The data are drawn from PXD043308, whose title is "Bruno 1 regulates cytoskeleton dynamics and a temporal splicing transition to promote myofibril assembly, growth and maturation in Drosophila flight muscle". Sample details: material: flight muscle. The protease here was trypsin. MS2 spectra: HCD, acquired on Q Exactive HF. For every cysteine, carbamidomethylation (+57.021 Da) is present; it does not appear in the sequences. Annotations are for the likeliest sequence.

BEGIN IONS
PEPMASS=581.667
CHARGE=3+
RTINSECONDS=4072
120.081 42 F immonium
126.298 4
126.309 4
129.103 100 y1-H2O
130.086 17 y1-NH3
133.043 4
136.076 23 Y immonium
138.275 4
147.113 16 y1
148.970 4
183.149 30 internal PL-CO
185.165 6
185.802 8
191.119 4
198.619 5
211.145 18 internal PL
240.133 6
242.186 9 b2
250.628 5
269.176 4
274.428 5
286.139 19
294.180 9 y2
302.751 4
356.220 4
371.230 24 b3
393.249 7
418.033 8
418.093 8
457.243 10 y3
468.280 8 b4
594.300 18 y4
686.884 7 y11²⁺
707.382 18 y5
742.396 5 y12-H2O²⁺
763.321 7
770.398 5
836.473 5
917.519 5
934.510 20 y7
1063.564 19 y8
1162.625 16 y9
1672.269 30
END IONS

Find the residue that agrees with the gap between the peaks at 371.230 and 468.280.
The residue matching the gap of 97.050 is proline (P), residue mass 97.053.

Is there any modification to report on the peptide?
Negative.

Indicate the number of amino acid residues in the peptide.
Length: 14 residues.

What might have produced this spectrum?
LKEPLVENILHYFK
Probability: 99%

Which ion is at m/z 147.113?
The peak at m/z 147.113 is y1: the last residue (K), charge 1+.